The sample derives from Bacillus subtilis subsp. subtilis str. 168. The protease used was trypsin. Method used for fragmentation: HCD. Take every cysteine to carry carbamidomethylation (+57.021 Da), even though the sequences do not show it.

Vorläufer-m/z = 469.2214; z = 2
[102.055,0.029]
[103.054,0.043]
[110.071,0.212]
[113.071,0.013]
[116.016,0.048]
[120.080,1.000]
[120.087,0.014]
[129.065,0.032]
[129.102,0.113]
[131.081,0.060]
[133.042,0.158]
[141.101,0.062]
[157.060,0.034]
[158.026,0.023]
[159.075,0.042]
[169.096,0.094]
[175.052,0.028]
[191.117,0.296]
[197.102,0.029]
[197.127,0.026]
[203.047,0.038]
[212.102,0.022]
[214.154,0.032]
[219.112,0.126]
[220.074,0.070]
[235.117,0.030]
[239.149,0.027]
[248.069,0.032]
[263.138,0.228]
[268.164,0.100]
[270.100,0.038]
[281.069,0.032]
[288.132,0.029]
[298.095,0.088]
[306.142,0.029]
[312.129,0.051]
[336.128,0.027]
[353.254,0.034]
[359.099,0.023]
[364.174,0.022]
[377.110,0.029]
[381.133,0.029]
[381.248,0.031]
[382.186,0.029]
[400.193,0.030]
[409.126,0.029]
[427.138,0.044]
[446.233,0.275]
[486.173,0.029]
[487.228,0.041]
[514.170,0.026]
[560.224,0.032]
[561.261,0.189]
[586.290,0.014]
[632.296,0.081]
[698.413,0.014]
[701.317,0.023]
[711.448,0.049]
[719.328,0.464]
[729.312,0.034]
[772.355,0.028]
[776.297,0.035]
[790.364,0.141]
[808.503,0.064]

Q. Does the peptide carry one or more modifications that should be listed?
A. No, there is none to report.

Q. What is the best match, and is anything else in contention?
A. FASADGRVD
Conf.: very high, 99%

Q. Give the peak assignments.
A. {"y(4)": 446.233, "y(5) +D": 561.261, "y(6) +A": 632.296, "y(7) +S": 719.328, "y(8) +A": 790.364, "b(2) +FA": 219.112, "b(3) +S": 306.142, "y(7)-H2O": 701.317, "y(8)-H2O": 772.355, "b(3)-H2O": 288.132, "a(2)": 191.117, "int AS-CO": 131.081, "int AS": 159.075, "int ADGR": 400.193, "immonium F": 120.080}

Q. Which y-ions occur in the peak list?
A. y4, y5, y6, y7 and y8.

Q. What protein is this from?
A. Large ribosomal subunit protein bL31 (rpmE, Q03223), residues 49 to 57.

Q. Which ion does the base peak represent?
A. It is immonium F at m/z 120.080: the immonium ion of phenylalanine.